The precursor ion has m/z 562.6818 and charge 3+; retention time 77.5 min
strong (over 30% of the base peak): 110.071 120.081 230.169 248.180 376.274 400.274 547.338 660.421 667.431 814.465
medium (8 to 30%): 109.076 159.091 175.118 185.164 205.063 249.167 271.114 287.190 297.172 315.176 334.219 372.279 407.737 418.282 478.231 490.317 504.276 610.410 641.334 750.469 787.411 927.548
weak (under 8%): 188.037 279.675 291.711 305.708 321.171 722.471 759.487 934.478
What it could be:
  (+229.16)-GIPIGM(+15.99)LVLGNK(+229.16), 0.99
Mods: a TMT 6/10/11-plex tag on the N-terminus, oxidation on M6 and a TMT 6/10/11-plex tag on K12; Precursor error: -4.7 ppm; Explained intensity: 60%; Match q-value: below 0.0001; Source protein: E3 ubiquitin-protein ligase MYCBP2 (Mycbp2, Q7TPH6); Protein's organism: Mus musculus; Observed mass: 1685.024 Da; Order not fixed by the main ion series: P3-I4
Identified fragments: 205.063: GM(+15.99) internal, 230.169: cleaved tag, 287.190: b1, 372.279: a2, 376.274: y1, 400.274: b2, 490.317: y2, 547.338: y3, 610.410: b4, 660.421: y4, 667.431: b5, 750.469: b6-CH4SO, 759.487: y5, 814.465: b6, 927.548: b7

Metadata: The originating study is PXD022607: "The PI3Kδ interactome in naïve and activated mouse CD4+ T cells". The material is from Mus musculus. Sample details: material: CD4+ T cell blasts; extract: streptavidin affinity purification; mixed: p110δ-AviTag vs control pull-down, unstimulated vs TCR-stimulated. Enzyme used for proteolysis: trypsin. For these measurements the instrument was Q Exactive Plus and fragmentation was done by HCD.